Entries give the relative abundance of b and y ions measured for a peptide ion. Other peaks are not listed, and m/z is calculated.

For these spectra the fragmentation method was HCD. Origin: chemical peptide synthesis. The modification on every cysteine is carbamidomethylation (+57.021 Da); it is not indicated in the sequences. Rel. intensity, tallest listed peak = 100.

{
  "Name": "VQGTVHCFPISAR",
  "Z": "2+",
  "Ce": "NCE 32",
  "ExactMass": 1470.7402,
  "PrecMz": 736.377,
  "mass_to_charge": [175.119,228.134,246.156,285.156,333.188,386.203,494.245,543.325,543.779,613.803,622.331,622.814,686.843,690.393,782.361,850.424,929.430,987.483,1086.551,1139.567,1187.599,1226.599,1244.620,1297.636,1372.679],
  "I": [18,32,5,10,10,12,52,51,7,8,12,37,11,40,7,89,8,100,25,4,6,6,64,3,2],
  "ann": ["y1","b2","y2","b3","y3","b4","y8++","y5","y9++","b11++","b6","y11++","y12++","y6","b7","y7","b8","y8","y9","b10","y10","b11","y11","b12","y12"]
}

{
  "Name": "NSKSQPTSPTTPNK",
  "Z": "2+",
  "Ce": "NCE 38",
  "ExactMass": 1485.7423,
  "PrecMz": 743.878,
  "mass_to_charge": [147.113,202.082,261.156,330.177,358.208,417.209,459.256,545.268,560.304,642.321,643.341,657.357,744.389,830.400,845.436,942.489,1070.548,1129.548,1157.580],
  "I": [18,10,24,9,100,23,18,14,2,2,8,47,48,3,9,75,2,3,19],
  "ann": ["y1","b2","y2","b3","y3","b4","y4","b5","y5","b6","y12++","y6","y7","b8","y8","y9","y10","b11","y11"]
}

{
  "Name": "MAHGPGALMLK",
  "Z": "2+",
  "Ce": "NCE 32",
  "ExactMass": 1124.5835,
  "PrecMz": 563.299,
  "mass_to_charge": [147.113,203.085,260.197,340.144,368.184,391.237,397.165,433.704,462.260,497.779,504.321,551.240,575.359,622.277,632.380,729.433,735.361,786.454,866.401,923.513,979.485,994.550],
  "I": [26,2,17,33,2,10,12,2,100,14,4,2,1,8,2,32,24,66,22,8,6,3],
  "ann": ["y1","b2","y2","b3","b8++","y3","b4","b9++","y9++","y10++","y4","b6","y5","b7","y6","y7","b8","y8","b9","y9","b10","y10"]
}

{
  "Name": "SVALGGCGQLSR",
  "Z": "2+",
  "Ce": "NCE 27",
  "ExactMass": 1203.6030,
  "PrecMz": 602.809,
  "mass_to_charge": [175.119,187.108,258.145,262.151,371.229,375.235,389.187,417.698,428.250,474.240,509.759,560.315,720.346,777.367,830.383,834.389,947.473,1018.510],
  "I": [3,30,53,6,8,4,1,6,2,19,37,10,7,24,1,100,24,66],
  "ann": ["y1","b2","b3","y2","b4","y3","y7++","y8++","b5","y9++","y10++","y5","y6","y7","b9","y8","y9","y10"]
}